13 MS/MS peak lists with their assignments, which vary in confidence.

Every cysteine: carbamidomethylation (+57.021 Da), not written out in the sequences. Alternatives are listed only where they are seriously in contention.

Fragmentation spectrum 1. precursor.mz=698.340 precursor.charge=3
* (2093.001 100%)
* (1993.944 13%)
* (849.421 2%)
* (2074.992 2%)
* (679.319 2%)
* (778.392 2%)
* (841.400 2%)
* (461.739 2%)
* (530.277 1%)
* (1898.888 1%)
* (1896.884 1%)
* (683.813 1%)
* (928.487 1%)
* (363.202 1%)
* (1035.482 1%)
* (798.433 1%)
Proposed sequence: VPQSTK(+86.04)AEMDAAVESCKR [very likely, 85%]
Species: Mus musculus
Fragment ions: precursor+ 2093.001 | y_17+ 1993.944 | y_7+ 849.421 | y_5+ 679.319 | y_6+ 778.392 | y_14++ 841.400 | y_16+ 1896.884 | y_12++ 683.813 | y_9+ 1035.482 | b_7+ 798.433

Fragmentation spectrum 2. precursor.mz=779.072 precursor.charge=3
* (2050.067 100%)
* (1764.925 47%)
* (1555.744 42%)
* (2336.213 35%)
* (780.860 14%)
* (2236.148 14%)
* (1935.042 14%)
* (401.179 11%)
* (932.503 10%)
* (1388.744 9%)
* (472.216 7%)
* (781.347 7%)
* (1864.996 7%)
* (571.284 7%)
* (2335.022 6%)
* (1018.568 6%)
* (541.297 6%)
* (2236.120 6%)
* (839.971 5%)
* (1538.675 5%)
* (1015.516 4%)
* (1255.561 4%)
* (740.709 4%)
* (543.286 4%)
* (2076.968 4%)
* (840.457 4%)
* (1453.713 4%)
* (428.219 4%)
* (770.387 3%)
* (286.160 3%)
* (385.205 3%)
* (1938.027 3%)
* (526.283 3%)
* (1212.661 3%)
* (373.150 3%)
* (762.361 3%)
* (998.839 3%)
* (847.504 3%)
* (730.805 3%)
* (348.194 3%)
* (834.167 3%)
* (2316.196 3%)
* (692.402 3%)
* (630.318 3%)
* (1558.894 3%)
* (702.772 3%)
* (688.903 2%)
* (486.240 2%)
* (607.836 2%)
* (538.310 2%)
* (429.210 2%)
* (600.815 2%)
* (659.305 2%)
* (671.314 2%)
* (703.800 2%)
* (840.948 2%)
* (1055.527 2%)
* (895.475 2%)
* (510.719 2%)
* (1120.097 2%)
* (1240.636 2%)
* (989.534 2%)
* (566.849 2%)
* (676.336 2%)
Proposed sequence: VWDAVSGDELMTLAHKHIVK(+86.04) [long shot, 20%]; VWDAVSGDELMTLAHK(+86.04)HIVK [long shot, 20%]
Fragment ions (top candidate): y_18+ 2050.067 | y_15+ 1764.925 | y_19+ 2236.148 | y_17+ 1935.042 | b_3+ 401.179 | y_16++ 932.503 | b_4+ 472.216 | b_5+ 571.284 | b_2+ 286.160 | WDA internal 373.150 | y_6+ 847.504 | y_11++ 688.903 | y_9++ 566.849

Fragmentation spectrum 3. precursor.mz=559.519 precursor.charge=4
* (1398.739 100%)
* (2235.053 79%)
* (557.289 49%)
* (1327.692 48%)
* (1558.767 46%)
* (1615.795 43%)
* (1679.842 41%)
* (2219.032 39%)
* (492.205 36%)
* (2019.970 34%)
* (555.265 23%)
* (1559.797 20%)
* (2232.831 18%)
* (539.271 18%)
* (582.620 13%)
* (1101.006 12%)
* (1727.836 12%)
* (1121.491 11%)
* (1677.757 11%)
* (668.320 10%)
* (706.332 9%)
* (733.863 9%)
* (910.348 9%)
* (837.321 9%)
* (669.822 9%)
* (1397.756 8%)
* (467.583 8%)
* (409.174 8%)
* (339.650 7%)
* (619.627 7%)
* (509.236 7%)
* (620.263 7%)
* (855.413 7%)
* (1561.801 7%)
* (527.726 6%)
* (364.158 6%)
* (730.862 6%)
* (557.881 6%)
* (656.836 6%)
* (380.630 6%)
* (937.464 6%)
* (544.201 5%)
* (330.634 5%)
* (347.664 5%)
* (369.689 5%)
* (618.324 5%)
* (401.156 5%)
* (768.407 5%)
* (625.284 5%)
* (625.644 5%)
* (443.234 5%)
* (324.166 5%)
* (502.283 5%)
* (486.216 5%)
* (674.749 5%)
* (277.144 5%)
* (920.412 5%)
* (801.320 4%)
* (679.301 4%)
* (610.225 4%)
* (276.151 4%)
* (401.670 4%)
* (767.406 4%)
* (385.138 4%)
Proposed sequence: unidentified

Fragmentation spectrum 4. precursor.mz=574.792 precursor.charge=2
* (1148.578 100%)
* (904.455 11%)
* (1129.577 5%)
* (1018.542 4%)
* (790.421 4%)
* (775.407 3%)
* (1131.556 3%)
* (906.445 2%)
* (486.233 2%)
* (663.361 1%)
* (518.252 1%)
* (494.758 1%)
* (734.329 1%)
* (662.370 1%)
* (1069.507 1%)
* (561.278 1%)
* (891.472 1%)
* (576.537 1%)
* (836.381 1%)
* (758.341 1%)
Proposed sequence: MIEK(+86.04)HGGYK [long shot, 35%]
Fragment ions: precursor+ 1148.578 | y_7+ 904.455 | y_6+ 775.407 | y_5+ 561.278

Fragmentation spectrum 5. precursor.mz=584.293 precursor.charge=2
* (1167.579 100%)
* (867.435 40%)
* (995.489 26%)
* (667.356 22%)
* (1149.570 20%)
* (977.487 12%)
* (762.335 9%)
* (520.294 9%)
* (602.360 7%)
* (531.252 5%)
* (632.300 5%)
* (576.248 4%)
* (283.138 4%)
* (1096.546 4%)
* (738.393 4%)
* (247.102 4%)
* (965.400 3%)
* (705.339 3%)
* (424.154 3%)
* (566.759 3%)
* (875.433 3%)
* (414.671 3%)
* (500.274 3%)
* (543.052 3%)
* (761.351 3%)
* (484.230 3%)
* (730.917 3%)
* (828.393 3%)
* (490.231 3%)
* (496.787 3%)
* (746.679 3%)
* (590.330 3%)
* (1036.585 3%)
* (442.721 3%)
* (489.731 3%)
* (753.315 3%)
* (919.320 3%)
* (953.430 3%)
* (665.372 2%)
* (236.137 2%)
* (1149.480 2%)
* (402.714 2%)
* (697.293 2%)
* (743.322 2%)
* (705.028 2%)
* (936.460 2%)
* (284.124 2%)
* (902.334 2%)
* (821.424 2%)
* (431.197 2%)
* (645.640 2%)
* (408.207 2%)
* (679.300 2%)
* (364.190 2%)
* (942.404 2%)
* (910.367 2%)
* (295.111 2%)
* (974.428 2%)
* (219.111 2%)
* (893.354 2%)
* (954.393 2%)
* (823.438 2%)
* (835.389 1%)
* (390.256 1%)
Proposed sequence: ATQEAFMK(+86.04)R [very likely, 90%]
Species: Mus musculus
Fragment ions: precursor+ 1167.579 | y_6+ 867.435 | y_7+ 995.489 | y_4+ 667.356 | y_7-H2O+ 977.487 | y_3+ 520.294 | b_3-H2O+ 283.138 | y_8+ 1096.546 | y_5+ 738.393 | y_7-NH3++ 13C 490.231 | y_7-NH3++ 489.731 | b_3-NH3+ 284.124

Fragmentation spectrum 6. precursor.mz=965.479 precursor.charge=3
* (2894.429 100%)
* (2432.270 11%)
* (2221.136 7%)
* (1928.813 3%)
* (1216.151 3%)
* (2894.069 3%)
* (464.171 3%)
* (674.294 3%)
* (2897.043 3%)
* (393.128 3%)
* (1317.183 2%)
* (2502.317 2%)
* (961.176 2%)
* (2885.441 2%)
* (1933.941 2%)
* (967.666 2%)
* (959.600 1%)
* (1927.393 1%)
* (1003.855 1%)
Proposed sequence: TCMAPLPCSVYLIEHPSLK(+86.04)YATTR [long shot, 30%]
Fragment ions: precursor+ 2894.429 | y_18+ 2221.136 | y_20++ 1216.151 | b_4+ 464.171 | b_6+ 674.294 | b_3+ 393.128 | y_22++ 1317.183 | y_21+ 2502.317

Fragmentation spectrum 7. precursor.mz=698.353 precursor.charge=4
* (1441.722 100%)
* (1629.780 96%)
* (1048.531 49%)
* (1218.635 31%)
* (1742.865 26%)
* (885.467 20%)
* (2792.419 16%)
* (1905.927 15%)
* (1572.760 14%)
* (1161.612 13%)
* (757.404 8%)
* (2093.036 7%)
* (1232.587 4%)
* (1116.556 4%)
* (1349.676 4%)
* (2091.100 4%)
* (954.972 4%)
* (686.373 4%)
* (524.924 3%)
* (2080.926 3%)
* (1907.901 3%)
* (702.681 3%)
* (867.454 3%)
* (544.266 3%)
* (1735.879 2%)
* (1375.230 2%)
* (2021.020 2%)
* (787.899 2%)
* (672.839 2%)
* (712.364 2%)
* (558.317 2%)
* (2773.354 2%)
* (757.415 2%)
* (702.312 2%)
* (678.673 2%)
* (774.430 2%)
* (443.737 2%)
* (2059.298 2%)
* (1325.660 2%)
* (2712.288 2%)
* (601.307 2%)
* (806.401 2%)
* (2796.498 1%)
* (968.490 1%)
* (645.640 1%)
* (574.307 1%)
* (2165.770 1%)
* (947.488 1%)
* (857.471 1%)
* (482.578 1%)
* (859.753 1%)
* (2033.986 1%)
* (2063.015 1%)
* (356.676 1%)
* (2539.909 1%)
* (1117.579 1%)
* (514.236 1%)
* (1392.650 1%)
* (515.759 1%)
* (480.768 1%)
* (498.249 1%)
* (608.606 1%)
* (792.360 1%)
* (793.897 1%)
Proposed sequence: LTEK(+86.04)QAQYLGMPIN(+0.98)GPFKPDHYR [toss-up, 40%]
Fragment ions: y_12+ 1441.722 | y_14+ 1629.780 | b_8+ 1048.531 | b_10+ 1218.635 | y_15+ 1742.865 | b_7+ 885.467 | y_16+ 1905.927 | y_13+ 1572.760 | b_9+ 1161.612 | b_6+ 757.404 | y_9+ 1116.556 | b_11+ 1349.676 | b_5+ 686.373 | y_13+++ 524.924 | b_7-H2O+ 867.454 | y_11++ 672.839 | y_12-H2O++ 712.364 | b_4+ 558.317 | y_17+++ 678.673 | b_10-NH3++ 601.307 | a_7+ 857.471 | y_17+ 2033.986 | b_8-H2O++ 515.759

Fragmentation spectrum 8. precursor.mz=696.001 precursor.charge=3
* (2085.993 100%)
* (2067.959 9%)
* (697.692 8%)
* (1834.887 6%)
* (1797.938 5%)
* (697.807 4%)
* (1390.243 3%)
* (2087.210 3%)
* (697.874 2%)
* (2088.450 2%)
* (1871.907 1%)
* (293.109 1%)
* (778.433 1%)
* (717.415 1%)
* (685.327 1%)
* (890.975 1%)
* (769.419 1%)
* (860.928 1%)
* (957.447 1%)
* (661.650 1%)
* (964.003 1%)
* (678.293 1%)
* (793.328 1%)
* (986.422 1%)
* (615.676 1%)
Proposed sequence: NHNILK(+86.04)FFGHCNDLDR [long shot, 35%]
Fragment ions: precursor+ 2085.993 | y_14+ 1834.887 | y_13++ 860.928 | y_8+ 986.422

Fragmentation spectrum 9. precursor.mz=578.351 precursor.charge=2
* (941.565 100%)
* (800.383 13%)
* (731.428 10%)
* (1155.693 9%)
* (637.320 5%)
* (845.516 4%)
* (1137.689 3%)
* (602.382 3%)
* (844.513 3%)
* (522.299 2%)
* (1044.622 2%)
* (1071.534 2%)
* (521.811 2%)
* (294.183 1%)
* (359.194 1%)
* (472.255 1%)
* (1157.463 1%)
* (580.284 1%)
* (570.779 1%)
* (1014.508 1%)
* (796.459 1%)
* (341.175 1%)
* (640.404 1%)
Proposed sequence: LTPLELK(+86.04)QK [likely, 75%]; LTPLELKQK(+86.04) [long shot, 15%]
Fragment ions (top candidate): y_7+ 941.565 | y_5+ 731.428 | precursor+ 1155.693 | y_4+ 602.382 | y_6+ 844.513 | y_8++ 521.811 | b_3-H2O+ 294.183

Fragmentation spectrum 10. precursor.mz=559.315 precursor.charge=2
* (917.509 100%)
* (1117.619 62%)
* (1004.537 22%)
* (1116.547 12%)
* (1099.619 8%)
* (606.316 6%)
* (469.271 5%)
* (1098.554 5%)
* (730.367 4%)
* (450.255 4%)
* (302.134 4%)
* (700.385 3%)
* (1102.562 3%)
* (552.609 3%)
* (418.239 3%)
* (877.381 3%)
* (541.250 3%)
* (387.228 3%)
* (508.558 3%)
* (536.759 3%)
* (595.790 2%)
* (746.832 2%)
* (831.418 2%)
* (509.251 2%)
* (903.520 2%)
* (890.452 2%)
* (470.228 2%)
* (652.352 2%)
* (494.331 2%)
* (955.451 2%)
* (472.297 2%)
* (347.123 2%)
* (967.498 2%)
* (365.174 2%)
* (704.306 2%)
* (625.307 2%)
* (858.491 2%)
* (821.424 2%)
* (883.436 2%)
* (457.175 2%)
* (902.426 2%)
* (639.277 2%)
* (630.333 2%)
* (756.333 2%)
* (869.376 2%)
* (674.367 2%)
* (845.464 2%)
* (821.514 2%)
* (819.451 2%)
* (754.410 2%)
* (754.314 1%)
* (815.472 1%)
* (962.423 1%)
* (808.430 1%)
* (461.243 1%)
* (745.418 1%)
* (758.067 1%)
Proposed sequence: ISPK(+86.04)STGSVR [long shot, 25%]
Fragment ions: y_8+ 917.509 | precursor+ 1117.619 | y_9+ 1004.537 | y_6+ 606.316 | y_8-H2O++ 450.255 | b_6+ 700.385 | y_4+ 418.239

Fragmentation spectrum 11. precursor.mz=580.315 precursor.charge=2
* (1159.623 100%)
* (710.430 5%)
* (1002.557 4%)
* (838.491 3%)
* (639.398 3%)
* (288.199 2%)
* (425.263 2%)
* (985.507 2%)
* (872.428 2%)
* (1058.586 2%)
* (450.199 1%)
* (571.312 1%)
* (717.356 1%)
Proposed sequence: TGYQAK(+86.04)HIR [very likely, 90%]
Species: Mus musculus
Fragment ions: precursor+ 1159.623 | y_5+ 710.430 | y_6+ 838.491 | y_4+ 639.398 | y_2+ 288.199 | y_3+ 425.263 | b_8+ 985.507 | b_7+ 872.428 | y_8+ 1058.586 | b_4+ 450.199 | precursor-H2O++ 571.312 | b_6-H2O+ 717.356

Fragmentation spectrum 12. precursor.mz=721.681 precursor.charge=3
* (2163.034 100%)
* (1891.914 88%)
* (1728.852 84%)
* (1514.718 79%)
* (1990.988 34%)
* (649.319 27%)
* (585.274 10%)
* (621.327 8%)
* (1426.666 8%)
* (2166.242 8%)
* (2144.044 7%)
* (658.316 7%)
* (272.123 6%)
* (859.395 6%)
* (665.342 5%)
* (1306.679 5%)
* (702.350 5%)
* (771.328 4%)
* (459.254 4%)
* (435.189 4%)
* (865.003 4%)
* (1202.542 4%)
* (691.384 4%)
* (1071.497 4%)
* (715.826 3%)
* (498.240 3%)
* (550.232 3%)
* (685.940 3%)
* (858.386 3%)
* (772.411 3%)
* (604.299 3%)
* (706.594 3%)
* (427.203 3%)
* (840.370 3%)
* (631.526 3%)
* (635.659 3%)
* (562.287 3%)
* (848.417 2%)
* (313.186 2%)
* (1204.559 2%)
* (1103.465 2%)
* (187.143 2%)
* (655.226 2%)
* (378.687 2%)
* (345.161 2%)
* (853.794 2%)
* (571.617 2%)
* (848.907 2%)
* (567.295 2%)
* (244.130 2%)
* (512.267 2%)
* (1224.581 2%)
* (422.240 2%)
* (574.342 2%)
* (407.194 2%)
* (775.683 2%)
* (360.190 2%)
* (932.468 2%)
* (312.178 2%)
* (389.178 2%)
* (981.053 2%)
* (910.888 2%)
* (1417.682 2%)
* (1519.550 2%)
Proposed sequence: GDVYK(+86.04)AQIMNVSWSADHR [very likely, 90%]
Species: Mus musculus
Fragment ions: precursor+ 2163.034 | y_15+ 1891.914 | y_14+ 1728.852 | y_13+ 1514.718 | y_16+ 1990.988 | b_5+ 649.319 | y_5+ 585.274 | a_5+ 621.327 | y_12-NH3+ 1426.666 | y_11++ 658.316 | b_3+ 272.123 | b_6-H2O+ 702.350 | b_4+ 435.189 | y_10+ 1202.542 | y_9+ 1071.497 | y_4+ 498.240 | y_7+ 858.386 | y_3+ 427.203 | y_7-H2O+ 840.370 | b_7+ 848.417 | AQI internal 313.186 | MNV internal 345.161 | a_3+ 244.130 | a_4+ 407.194 | y_2+ 312.178

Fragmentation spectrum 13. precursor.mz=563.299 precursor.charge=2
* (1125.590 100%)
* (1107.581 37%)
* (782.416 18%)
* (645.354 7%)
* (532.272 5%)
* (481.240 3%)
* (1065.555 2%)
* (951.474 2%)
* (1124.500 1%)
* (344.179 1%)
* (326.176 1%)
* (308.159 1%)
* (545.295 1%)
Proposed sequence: EK(+86.04)HLDLER [very likely, 85%]
Species: Mus musculus
Fragment ions: precursor+ 1125.590 | y_6+ 782.416 | y_5+ 645.354 | y_4+ 532.272 | b_3+ 481.240 | b_7+ 951.474 | b_2+ 344.179 | b_2-H2O+ 326.176

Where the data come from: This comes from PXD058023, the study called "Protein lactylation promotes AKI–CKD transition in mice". The sample was taken from Mus musculus. The sample was digested using trypsin. MS instrument: timsTOF Pro. Fragment m/z values are singly charged equivalents where a charge could be assigned, and as recorded otherwise.